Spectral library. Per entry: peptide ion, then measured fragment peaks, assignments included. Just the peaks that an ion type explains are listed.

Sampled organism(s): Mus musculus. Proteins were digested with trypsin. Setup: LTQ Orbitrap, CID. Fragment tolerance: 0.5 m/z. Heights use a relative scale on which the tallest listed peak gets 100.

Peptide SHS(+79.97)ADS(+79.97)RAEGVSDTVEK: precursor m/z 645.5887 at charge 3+
225.14: 2 <b2+>
502.22: 4 <b9-H3PO4++>
551.32: 9 <b9++>
578.10: 3 <b5+>
580.48: 10 <b11-H3PO4++>
613.19: 100 <p-H3PO4+++>
678.38: 3 <y6+>
679.23: 5 <y12++>
688.09: 2 <y13-H3PO4++>
807.05: 5 <y15-H3PO4++>
834.38: 4 <y8+>
Confidence in the match: 95%
Also possible: S(+79.97)HSADS(+79.97)RAEGVSDTVEK, probability 5%

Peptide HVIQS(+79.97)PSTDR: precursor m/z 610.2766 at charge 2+
209.13: 4 <a2+>
237.11: 8 <b2+>
332.20: 9 <b3-H2O+>
547.26: 21 <b5-H3PO4+>
548.25: 4 <b5-H3PO4+ M+1>
561.20: 100 <p-H3PO4++>
575.36: 30 <y5+>
576.31: 4 <y5+ M+1>
601.05: 17 <p-H2O++>
853.32: 5 <y7-NH3+>
885.42: 15 <y8-H3PO4+>
886.45: 7 <y8-H3PO4+ M+1>
947.29: 2 <b9-H3PO4+>
983.28: 18 <y8+>
1045.24: 7 <b9+>
Confidence in the match: 90%
Also possible: HVIQSPS(+79.97)TDR, probability 5%

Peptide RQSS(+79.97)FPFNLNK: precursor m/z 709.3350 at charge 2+
441.18: 4 <b4-H3PO4+>
588.28: 6 <b5-H3PO4+>
660.36: 100 <p-H3PO4++>
700.34: 2 <p-H2O++>
732.39: 5 <y6+>
733.45: 1 <y6+ M+1>
832.46: 1 <b7-H3PO4+>
879.27: 3 <y7+>
880.29: 2 <y7+ M+1>
1044.38: 1 <b8+>
1157.35: 4 <b9+>
1158.34: 1 <b9+ M+1>
Confidence in the match: 90%
Also possible: RQS(+79.97)SFPFNLNK, probability 10%

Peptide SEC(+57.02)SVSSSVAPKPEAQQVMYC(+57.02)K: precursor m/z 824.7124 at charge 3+
700.56: 9 <y5+>
739.77: 79 <y12++>
752.93: 25 <y20+++>
758.94: 10 <b15++>
775.36: 59 <y13++>
806.35: 7 <b8-H2O+>
868.33: 15 <y15++>
911.99: 20 <y16++>
936.47: 6 <b18++>
955.70: 100 <y17++>
1005.29: 25 <y18++>
1048.68: 26 <y19++>
1128.71: 64 <y20++>
1253.38: 9 <y10+>
Confidence in the match: 99%